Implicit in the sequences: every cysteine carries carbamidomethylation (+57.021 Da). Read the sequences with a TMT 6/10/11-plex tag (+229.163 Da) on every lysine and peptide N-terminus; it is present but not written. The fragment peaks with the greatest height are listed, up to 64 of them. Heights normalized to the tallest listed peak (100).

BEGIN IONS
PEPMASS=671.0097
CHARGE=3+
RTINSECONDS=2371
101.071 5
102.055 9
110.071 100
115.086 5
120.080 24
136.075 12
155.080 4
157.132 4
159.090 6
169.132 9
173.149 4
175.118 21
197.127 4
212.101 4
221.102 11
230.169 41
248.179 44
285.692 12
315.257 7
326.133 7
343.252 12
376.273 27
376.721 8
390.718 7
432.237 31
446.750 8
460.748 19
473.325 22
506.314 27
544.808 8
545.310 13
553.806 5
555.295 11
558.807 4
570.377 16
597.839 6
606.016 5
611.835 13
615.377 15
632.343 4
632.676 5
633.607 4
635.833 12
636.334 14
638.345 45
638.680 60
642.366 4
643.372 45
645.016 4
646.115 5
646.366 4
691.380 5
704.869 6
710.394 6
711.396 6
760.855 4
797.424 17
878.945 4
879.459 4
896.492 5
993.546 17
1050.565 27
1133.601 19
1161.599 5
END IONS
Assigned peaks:
* 175.118 = y1 +R
* 710.394 = y6
* 797.424 = y7 +S
* 896.492 = y8 +V
* 993.546 = y9 +P
* 1050.565 = y10 +G
* 343.252 = b1 +I
* 506.314 = b2 +Y
* 643.372 = b3 +H
* 390.718 = b4++ +H
* 879.459 = y8-NH3
* 1133.601 = y11-H3PO4
* 635.833 = y12-H3PO4++
* 432.237 = b5-H3PO4++
* 460.748 = b6-H3PO4++
* 558.807 = b8-H3PO4++
* 315.257 = a1
* 615.377 = a3
* 638.345 = precursor-H3PO4+++
* 155.080 = int GP
* 169.132 = int PV-CO
* 197.127 = int PV
* 110.071 = H immonium
* 120.080 = F immonium
* 136.075 = Y immonium
* 230.169 = tag ion
* 636.334 = y12-H3PO4++ isotope
* 638.680 = precursor-H3PO4+++ isotope
What it could be:
- IYHHT[+79.9663]GPVSGFFALR 0.99
Modifications: phosphorylation on T5 | Mass error: -0.3 ppm | Protein: Alanine--glyoxylate aminotransferase (agxtb, Q6PHK4) | Taxon: Danio rerio | Observed mass: 2010.007 Da | Order not fixed by the main ion series: G10-L14

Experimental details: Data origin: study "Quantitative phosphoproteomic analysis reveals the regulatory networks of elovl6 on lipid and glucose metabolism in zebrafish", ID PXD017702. The origin of the sample is Danio rerio. The study asks how loss of the fatty acid elongase elovl6 rewires lipid and glucose metabolism in zebrafish liver. Livers of wild-type and elovl6 knockout fish (three fish pooled per sample, three samples per genotype) were analysed by transcriptomics, TMT proteomics and TMT phosphoproteomics. These runs are high-pH fractions of one TMT-labelled, phosphopeptide-enriched pool holding both genotypes. Sample conditions: material: liver; extract: IMAC phosphopeptide enrichment; tmt mix: wild type and elovl6 knockout livers. Proteins were digested with trypsin. Instrument and fragmentation method: Q Exactive Plus, HCD.